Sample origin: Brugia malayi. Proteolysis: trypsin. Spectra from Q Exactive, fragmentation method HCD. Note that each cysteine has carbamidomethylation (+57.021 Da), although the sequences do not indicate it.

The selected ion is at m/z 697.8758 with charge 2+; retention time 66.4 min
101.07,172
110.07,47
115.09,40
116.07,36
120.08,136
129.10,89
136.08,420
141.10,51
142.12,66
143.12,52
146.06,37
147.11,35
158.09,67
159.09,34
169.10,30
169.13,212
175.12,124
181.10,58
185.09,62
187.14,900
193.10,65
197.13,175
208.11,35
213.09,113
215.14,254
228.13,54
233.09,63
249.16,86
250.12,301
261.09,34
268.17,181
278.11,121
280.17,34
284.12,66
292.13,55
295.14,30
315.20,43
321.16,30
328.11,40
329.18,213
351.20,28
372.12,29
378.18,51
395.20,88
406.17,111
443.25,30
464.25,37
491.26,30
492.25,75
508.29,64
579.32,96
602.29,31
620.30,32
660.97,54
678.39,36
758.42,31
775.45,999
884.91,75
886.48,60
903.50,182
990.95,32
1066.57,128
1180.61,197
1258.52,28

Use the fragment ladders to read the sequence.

Since the precursor at m/z 697.8758 has charge 2+, its neutral mass is 1393.737 Da.

y-ion series, C-terminus onward, starting at 19.018 (water plus a proton):
y1 175.12: +156.10 = R
y3 395.20: +220.08 = a gap that could be G + Y
y4 508.29: +113.09 = L/I
y5 579.32: +71.03 = A
y6 678.39: +99.07 = V
y7 775.45: +97.06 = P
y8 903.50: +128.05 = Q
y9 1066.57: +163.07 = Y
y10 1180.61: +114.04 = N
The gap from the last y ion to the whole peptide (MH+) is 214.13, which corresponds to a gap that could be L/I + T

b ions, from the N-terminus, starting at a proton (1.007):
b2 215.14: +214.13 = a gap that could be L/I + T
b3 329.18: +114.04 = N
b4 492.25: +163.07 = Y
b5 620.30: +128.05 = Q

Partial sequence: (214.13 Da)NYQPVAL(220.08 Da)R. Any L could be I.

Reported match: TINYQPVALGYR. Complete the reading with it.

Gap 214.13 -> TI (214.132)
Gap 220.08 -> GY (220.085)
Peptide mass: 1393.735 Da (calculated).

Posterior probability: 0.99
What each peak is: {"101.07": "immonium Q", "136.08": "immonium Y", "158.09": "y1-17", "175.12": "y1", "187.14": "a2", "197.13": "b2-18", "215.14": "b2", "228.13": "int IN", "250.12": "int NY-28", "268.17": "int PVA", "278.11": "int NY", "292.13": "int YQ", "321.16": "y2-17", "329.18": "b3", "378.18": "y3-17", "395.20": "y3", "406.17": "int NYQ", "464.25": "a4", "491.26": "y4-17", "492.25": "b4", "508.29": "y4", "579.32": "y5", "602.29": "b5-18", "620.30": "b5", "678.39": "y6", "758.42": "y7-17", "775.45": "y7", "886.48": "y8-17", "903.50": "y8", "1066.57": "y9", "1180.61": "y10"}